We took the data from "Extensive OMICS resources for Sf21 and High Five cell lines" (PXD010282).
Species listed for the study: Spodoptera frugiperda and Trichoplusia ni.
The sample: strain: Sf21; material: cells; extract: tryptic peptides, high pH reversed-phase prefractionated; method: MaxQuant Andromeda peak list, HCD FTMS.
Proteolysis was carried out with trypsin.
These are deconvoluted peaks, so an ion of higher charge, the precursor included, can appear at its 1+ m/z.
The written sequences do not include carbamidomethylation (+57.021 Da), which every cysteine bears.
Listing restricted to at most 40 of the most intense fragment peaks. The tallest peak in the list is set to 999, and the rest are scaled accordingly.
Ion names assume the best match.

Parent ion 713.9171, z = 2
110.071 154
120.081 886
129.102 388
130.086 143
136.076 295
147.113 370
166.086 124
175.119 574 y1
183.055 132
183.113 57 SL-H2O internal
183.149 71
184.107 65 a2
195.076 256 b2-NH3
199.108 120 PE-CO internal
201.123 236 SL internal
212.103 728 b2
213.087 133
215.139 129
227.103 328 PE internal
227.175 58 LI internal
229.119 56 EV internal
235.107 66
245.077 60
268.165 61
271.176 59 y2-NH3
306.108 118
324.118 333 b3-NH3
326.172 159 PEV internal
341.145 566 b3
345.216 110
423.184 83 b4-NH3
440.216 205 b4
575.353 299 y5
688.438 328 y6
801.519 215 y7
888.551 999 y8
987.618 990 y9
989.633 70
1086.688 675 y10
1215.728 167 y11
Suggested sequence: NPEVVSLISSLLR (prob. 99%)
Modifications: none
Chemical formula: C63H111N17O20
Theoretical neutral mass: 1425.8191 Da
Matched intensity: 70%
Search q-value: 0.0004
Measured neutral mass: 1425.820 Da
Stretches of unproven order: N1-P2, S9-L12